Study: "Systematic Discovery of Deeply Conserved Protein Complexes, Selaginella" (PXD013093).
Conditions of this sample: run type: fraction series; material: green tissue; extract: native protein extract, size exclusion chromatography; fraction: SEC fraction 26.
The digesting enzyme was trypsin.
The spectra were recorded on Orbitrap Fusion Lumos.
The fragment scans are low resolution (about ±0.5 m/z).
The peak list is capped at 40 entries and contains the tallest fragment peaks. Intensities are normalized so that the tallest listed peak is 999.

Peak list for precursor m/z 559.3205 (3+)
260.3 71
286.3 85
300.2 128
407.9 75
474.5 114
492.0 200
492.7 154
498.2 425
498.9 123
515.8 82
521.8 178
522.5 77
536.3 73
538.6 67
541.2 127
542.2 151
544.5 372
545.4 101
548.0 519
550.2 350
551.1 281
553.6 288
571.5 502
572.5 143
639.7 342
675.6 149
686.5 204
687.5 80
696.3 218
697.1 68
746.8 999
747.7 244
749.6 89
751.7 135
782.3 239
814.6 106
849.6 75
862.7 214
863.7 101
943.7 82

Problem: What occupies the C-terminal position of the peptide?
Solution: R, that is, arginine.

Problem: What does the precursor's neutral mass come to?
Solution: 1674.940 Da, i.e. (m/z − 1.00728) × 3.

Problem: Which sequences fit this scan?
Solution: LATLHNVIKDPALDR, 99%

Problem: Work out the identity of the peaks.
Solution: 474.5 y4 | 571.5 y5 | 686.5 y6 | 814.6 y7 | 407.9 y7++ | 639.7 y11++ | 696.3 y12++ | 746.8 y13++ | 498.2 y13+++ | 782.3 y14++ | 286.3 b3 | 536.3 b5 | 749.6 b7 | 862.7 b8 | 751.7 b14++ | 544.5 b10-H2O++ | 572.5 y5 iso1 | 687.5 y6 iso1 | 863.7 b8 iso1

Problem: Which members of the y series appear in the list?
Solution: y4, y5, y6, y7, y11, y12, y13 and y14.

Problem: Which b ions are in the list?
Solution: b3, b5, b7, b8 and b14.